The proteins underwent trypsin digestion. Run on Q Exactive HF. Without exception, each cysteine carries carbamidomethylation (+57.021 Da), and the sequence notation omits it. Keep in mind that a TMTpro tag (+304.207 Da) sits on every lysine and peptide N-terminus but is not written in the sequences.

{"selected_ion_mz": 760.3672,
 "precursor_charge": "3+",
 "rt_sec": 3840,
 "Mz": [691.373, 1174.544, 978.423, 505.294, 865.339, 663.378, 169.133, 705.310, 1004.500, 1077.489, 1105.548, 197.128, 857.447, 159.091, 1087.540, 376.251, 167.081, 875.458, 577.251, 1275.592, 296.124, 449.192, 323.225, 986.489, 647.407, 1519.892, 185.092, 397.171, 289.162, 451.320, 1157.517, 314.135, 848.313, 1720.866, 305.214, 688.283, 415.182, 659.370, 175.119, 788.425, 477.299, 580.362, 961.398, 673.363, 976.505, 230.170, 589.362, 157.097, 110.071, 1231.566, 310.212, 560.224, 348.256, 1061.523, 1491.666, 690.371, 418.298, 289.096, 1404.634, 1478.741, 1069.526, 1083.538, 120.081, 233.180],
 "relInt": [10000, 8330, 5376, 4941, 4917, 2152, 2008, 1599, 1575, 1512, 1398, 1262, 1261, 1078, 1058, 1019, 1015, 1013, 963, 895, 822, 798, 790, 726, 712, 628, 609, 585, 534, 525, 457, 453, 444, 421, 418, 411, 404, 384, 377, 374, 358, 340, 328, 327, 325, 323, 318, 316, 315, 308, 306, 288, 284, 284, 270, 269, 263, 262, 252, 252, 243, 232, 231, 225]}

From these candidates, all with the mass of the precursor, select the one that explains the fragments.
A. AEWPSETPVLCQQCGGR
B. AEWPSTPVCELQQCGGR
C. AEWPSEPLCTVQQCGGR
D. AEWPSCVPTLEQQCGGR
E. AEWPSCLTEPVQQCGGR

Answer: A
b and y ions matched to peaks: 19 for A, 13 for B, 14 for C, 12 for D and 12 for E.

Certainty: 99%
Ions assigned: 157.097 -> internal PS-CO; 159.091 -> W immonium; 167.081 -> internal PS-H2O; 169.133 -> internal PV-CO; 175.119 -> y1; 185.092 -> internal PS; 197.128 -> internal PV; 289.096 -> internal CQ; 289.162 -> y3; 296.124 -> internal PSE-H2O; 305.214 -> intact tag; 310.212 -> internal PVL; 314.135 -> internal PSE; 348.256 -> a1; 376.251 -> b1; 415.182 -> internal PSET; 449.192 -> y4; 477.299 -> a2; 505.294 -> b2; 560.224 -> y5-NH3; 577.251 -> y5; 663.378 -> a3; 673.363 -> b3-H2O; 688.283 -> y6-NH3; 691.373 -> b3; 705.310 -> y6; 788.425 -> b4; 848.313 -> y7-NH3; 857.447 -> b5-H2O; 865.339 -> y7; 875.458 -> b5; 961.398 -> y8-NH3; 976.505 -> a6; 978.423 -> y8; 986.489 -> b6-H2O; 1004.500 -> b6; 1077.489 -> y9; 1087.540 -> b7-H2O; 1105.548 -> b7; 1157.517 -> y10-NH3; 1174.544 -> y10; 1275.592 -> y11; 1404.634 -> y12; 1491.666 -> y13